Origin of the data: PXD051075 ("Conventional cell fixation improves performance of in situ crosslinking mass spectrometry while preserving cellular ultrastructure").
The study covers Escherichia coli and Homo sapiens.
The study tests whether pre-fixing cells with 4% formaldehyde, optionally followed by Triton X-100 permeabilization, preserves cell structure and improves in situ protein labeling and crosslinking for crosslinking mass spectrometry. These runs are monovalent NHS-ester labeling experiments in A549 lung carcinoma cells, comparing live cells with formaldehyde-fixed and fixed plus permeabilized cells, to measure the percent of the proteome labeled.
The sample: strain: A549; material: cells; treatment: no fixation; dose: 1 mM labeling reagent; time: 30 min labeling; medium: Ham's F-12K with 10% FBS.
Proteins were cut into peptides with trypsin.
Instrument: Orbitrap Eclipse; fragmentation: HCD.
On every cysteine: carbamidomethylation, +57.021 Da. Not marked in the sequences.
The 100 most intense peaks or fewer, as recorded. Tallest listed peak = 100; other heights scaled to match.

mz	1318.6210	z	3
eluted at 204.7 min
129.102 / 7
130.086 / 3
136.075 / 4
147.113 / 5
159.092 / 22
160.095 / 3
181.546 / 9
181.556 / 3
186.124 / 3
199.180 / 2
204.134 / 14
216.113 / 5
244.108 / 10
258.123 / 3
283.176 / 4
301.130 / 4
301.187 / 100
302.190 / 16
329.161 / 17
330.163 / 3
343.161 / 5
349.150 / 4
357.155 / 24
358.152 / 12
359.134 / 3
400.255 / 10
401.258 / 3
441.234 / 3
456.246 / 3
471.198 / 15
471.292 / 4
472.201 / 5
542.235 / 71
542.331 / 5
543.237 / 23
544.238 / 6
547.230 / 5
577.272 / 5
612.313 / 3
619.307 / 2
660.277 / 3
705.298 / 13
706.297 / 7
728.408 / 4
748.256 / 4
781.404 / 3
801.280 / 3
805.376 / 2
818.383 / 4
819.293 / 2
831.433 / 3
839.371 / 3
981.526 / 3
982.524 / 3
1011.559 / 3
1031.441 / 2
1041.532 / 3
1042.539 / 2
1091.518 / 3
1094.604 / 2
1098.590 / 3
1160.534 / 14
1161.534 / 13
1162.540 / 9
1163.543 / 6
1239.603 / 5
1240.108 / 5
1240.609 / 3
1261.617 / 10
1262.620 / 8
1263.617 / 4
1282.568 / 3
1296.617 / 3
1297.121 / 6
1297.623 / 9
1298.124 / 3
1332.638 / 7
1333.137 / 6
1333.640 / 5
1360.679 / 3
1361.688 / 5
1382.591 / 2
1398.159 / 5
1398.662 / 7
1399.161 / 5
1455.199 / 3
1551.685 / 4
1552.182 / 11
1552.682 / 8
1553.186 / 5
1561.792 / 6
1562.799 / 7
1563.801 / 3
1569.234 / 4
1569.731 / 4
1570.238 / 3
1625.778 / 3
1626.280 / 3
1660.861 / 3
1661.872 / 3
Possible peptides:
#1 [Acetyl]-AGWNAYIDNLMADGTCQDAAIVGYKDSPSVWAAVPGK (prob. 99%)
Modifications: acetylation on the N-terminus; Elemental formula: C175H261N45O56S2; Error: +0.3 ppm; Explained intensity: 73%; Residues whose order the peaks leave open: A1-W3, D8-L10, M11-A12, D13-I21, G23-D26, P28-V30
Matched peaks: 147.113 (y(1)); 204.134 (y(2)); 301.187 (y(3)); 400.255 (y(4)); 471.292 (y(5)); 542.331 (y(6)); 728.408 (y(7)); 1011.559 (y(10)); 1098.590 (y(11)); 1561.792 (y(15)); 781.404 (y(15)^2+); 1660.861 (y(16)); 1296.617 (y(25)^2+); 357.155 (b(3)); 471.198 (b(4)); 542.235 (b(5)); 705.298 (b(6)); 818.383 (b(7)); 1160.534 (b(10)); 129.102 (y(1)-18); 130.086 (y(1)-17); 186.124 (y(2)-18); 283.176 (y(3)-18); 329.161 (a(3)); 216.113 (internal GW-28); 244.108 (internal GW); 258.123 (internal WA); 301.130 (internal WN); 343.161 (internal IDN); 349.150 (internal NAY); 358.152 (internal GWN); 456.246 (internal IDNL); 612.313 (internal PSVWAA); 136.075 (immonium Y); 159.092 (immonium W); 160.095 (immonium W M+1); 302.190 (y(3) M+1); 330.163 (a(3) M+1); 401.258 (y(4) M+1); 472.201 (b(4) M+1); 543.237 (b(5) M+1); 544.238 (b(5) M+2); 706.297 (b(6) M+1); 1161.534 (b(10) M+1); 1162.540 (b(10) M+2); 1163.543 (b(10) M+3); 1297.121 (y(25)^2+ M+1); 1297.623 (y(25)^2+ M+2); 1298.124 (y(25)^2+ M+3); 1562.799 (y(15) M+1); 1563.801 (y(15) M+2); 1661.872 (y(16) M+1)